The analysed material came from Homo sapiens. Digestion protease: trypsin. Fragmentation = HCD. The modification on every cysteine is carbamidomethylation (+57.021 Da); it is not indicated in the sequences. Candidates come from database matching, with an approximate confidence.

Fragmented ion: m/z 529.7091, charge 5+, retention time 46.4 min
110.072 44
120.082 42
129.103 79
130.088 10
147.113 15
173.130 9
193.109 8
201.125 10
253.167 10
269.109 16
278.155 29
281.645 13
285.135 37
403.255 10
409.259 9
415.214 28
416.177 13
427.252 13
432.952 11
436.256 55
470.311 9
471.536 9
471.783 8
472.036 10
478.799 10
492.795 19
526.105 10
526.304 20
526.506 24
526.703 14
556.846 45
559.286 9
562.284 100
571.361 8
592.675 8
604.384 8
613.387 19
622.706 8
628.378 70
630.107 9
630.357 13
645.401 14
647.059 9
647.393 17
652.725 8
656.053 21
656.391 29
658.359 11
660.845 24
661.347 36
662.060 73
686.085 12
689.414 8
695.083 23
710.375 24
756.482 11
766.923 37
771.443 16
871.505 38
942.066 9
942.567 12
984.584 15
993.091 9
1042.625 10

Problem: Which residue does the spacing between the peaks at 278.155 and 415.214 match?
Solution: The observed gap, 137.059, agrees with the residue mass of histidine (H), 137.059.

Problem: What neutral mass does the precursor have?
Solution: 2643.509 Da, i.e. (m/z − 1.00728) × 5.

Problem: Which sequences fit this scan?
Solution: LRLSTGKDLKLVVRSTDTVFHMK
Estimated confidence: 99%

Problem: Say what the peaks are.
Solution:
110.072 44 imm H
120.082 42 imm F
129.103 79 y1-H2O
130.088 10 y1-NH3
147.113 15 y1
173.130 9 int LS-CO
193.109 8 ?
201.125 10 int LS
253.167 10 b2-NH3
269.109 16 int HM
278.155 29 y2
281.645 13 y4 2+
285.135 37 int FH
403.255 10 ?
409.259 9 b11 3+
415.214 28 y3
416.177 13 int FHM
427.252 13 b8-H2O 2+
432.952 11 ?
436.256 55 b8 2+
470.311 9 b4
471.536 9 ?
471.783 8 ?
472.036 10 ?
478.799 10 ?
492.795 19 b9 2+
526.105 10 parent-H2O 5+
526.304 20 parent-NH3 5+
526.506 24 parent-NH3 5+ iso1
526.703 14 parent-NH3 5+ iso2
556.846 45 b10 2+
559.286 9 ?
562.284 100 y4
571.361 8 b5
592.675 8 ?
604.384 8 b11-H2O 2+
613.387 19 b11 2+
622.706 8 ?
628.378 70 b6
630.107 9 ?
630.357 13 y16 3+
645.401 14 ?
647.059 9 ?
647.393 17 ?
652.725 8 ?
656.053 21 ?
656.391 29 ?
658.359 11 ?
660.845 24 y11 2+
661.347 36 y5
662.060 73 b18 3+
686.085 12 ?
689.414 8 ?
695.083 23 b19 3+
710.375 24 y12 2+
756.482 11 b7
766.923 37 y13 2+
771.443 16 ?
871.505 38 b8
942.066 9 b17 2+
942.567 12 b17 2+ iso1
984.584 15 b9
993.091 9 ?
1042.625 10 ?

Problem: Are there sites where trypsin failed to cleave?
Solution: 4, C-terminal to R2, K7, K10 and R14.

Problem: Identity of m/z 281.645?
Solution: The peak at m/z 281.645 is assigned to y4 2+, which represents the last 4 residues (FHMK), charge 2+.

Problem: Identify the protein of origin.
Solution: Ubiquitin domain-containing protein 2 (UBTD2, Q8WUN7), residues 156 to 178.